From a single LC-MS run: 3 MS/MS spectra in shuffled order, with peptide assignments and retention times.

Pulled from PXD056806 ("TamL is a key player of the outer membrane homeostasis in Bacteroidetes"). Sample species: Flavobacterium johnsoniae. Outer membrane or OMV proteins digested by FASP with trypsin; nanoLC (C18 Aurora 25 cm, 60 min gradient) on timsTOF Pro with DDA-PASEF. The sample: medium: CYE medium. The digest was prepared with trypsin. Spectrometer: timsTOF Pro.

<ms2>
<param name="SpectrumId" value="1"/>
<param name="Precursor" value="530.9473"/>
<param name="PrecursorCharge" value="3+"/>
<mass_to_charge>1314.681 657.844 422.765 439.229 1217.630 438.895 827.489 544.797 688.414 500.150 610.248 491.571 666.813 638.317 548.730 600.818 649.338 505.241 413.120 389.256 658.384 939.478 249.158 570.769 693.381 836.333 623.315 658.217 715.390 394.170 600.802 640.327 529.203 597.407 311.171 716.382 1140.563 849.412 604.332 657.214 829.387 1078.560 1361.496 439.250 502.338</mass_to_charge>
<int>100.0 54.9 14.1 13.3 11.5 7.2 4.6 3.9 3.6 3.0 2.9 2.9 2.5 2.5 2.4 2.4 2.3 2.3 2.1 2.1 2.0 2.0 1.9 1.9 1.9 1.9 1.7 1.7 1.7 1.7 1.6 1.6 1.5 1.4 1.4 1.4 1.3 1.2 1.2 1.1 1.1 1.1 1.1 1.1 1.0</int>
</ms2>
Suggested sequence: YLPEEDRWITLR (confidence 0.99)
Explained peaks:
a2	249.158
y3	389.256
y6^2+	422.765
y4	502.338
y8^2+	544.797
y9-NH3^2+	600.802
y10-NH3^2+	649.338
y10^2+	657.844
y5	688.414
y6-NH3	827.489
y9	1217.630
y10	1314.681
Eluted at 63.9 min

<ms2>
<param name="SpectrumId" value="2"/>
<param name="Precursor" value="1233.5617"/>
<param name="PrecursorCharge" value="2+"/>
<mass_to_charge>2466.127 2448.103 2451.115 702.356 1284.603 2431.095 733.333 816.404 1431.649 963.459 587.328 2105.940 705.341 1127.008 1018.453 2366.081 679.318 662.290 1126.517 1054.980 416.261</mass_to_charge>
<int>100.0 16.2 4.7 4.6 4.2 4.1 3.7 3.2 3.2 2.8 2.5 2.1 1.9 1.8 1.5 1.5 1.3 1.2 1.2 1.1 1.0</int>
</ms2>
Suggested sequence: VNFFGNAGNNFGTYFNN(+0.98)GNIQR (confidence 0.95)
Explained peaks:
y3	416.261
y5	587.328
b6-NH3	662.290
b6	679.318
y6	702.356
b7-NH3	733.333
y7	816.404
y8	963.459
b10-NH3	1018.453
y9	1126.517
y20^2+	1127.008
y11	1284.603
y12	1431.649
y19	2105.940
precursor	2466.127
Eluted at 75.2 min

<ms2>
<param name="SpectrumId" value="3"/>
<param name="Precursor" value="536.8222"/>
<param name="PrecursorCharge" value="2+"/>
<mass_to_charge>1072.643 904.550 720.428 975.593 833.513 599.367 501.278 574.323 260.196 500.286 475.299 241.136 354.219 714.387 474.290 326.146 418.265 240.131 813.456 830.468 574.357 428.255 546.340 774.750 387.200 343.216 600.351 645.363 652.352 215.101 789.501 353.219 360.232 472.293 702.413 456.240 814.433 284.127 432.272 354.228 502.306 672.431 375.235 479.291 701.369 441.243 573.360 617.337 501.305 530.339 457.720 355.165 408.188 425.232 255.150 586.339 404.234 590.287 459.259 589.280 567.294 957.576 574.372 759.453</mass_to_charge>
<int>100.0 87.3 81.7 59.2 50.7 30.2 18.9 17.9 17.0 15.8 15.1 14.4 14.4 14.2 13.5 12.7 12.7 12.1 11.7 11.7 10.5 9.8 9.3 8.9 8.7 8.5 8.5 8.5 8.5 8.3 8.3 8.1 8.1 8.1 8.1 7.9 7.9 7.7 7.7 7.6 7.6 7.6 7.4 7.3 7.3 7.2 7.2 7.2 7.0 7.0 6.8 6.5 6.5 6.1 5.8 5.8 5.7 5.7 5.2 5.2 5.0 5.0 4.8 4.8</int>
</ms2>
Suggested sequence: PAALFVVDIK (confidence 0.99)
Explained peaks:
VD internal	215.101
b3	240.131
y2	260.196
b4	353.219
a5	472.293
y4	474.290
y9-H2O^2+	479.291
b5	500.286
y5	573.360
y6-H2O	702.413
y6	720.428
b8	813.456
y7	833.513
y8	904.550
y9-H2O	957.576
y9	975.593
precursor	1072.643
Eluted at 77.5 min